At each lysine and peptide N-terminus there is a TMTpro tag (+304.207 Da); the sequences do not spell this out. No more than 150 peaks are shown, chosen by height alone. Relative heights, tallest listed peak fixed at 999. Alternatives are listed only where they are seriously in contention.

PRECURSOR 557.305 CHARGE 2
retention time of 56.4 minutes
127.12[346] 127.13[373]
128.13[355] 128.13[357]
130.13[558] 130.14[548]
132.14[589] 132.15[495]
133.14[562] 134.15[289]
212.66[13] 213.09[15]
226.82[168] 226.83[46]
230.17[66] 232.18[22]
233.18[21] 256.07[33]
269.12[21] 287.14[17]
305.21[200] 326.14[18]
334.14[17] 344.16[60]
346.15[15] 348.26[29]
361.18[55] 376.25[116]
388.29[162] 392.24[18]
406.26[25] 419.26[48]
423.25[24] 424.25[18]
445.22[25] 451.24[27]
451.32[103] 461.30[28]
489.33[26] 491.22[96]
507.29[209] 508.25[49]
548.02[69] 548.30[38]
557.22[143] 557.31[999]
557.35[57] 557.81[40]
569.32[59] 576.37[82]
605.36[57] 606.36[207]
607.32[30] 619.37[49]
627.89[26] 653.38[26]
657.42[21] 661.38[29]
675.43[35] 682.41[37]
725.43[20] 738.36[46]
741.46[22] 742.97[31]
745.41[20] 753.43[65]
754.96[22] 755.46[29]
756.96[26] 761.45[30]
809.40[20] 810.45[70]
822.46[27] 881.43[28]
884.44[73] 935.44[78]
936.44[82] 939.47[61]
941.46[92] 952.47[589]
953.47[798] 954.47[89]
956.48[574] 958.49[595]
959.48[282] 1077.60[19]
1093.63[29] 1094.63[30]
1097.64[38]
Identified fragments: [(127.12, "reporter"), (127.13, "reporter"), (128.13, "reporter"), (128.13, "reporter"), (130.13, "reporter"), (130.14, "reporter"), (132.14, "reporter"), (132.15, "reporter"), (133.14, "reporter"), (134.15, "reporter"), (287.14, "y(2)-NH3"), (305.21, "cleaved tag"), (344.16, "y(3)-NH3"), (348.26, "a(1)"), (361.18, "y(3)"), (376.25, "b(1)"), (491.22, "y(4)-NH3"), (507.29, "b(2)"), (508.25, "y(4)"), (548.30, "p-H2O++"), (557.31, "p++"), (557.81, "p++ 13C"), (606.36, "b(3)"), (607.32, "y(5)"), (725.43, "a(4)"), (738.36, "y(6)"), (753.43, "b(4)"), (810.45, "b(5)")]
Top candidate: AMVFGER - 0.99
Mods: only the fixed ones
Chemical formula: C43[13C]7H81N11[15N]2O13S
Monoisotopic mass: 1112.5973 Da
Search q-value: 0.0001
Protein match: Spermidine/putrescine transport ATP-binding protein potA (Bd1419, Q6MN44)
Species: Bdellovibrio bacteriovorus
Measured neutral mass: 1112.595 Da

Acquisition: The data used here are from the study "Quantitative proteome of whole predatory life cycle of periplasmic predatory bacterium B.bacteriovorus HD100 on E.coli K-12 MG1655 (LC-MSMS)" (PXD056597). The sample analysed here came from Bdellovibrio bacteriovorus HD100. Sample conditions: strain: HD100 and K-12 MG1655; material: cell pellet; genotype: wild type; medium: Ca/HEPES buffer. The protein sample was treated with trypsin for digestion. The instrument in this experiment was Orbitrap Fusion Lumos.